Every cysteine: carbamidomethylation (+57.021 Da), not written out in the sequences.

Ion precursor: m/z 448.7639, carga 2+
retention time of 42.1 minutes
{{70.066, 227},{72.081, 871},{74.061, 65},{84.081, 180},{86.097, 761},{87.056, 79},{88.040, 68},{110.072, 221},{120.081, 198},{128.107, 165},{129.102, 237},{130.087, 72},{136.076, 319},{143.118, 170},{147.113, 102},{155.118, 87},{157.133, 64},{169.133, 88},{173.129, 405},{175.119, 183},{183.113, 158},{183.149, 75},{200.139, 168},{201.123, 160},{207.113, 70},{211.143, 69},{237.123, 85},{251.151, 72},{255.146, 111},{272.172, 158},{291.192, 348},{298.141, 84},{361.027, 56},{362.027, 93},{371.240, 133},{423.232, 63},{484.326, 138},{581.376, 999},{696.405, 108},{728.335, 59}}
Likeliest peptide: VTDPLVPR
Assignment confidence: 0.99
PTMs: none
Error: +0.6 ppm
Matched intensity: 66%
Bond coverage: 6 of 7
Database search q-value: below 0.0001
Species: Dreissena polymorpha
Stretches of unproven order: V1-T2
Annotation: {"70.066": "immonium P", "72.081": "immonium V", "74.061": "immonium T", "86.097": "immonium L/I", "88.040": "immonium D", "173.129": "a(2)", "175.119": "y(1)", "183.113": "b(2)-H2O", "183.149": "int PL-CO", "201.123": "b(2)", "211.143": "int PL", "255.146": "y(2)-NH3", "272.172": "y(2)", "291.192": "y(5)++", "298.141": "b(3)-H2O", "371.240": "y(3)", "484.326": "y(4)", "581.376": "y(5)", "696.405": "y(6)"}

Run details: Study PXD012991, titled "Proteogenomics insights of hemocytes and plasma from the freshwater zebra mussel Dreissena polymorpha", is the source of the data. This sample is of Dreissena polymorpha origin. The proteins were cleaved with trypsin. The experiment used Q Exactive as its mass spectrometer.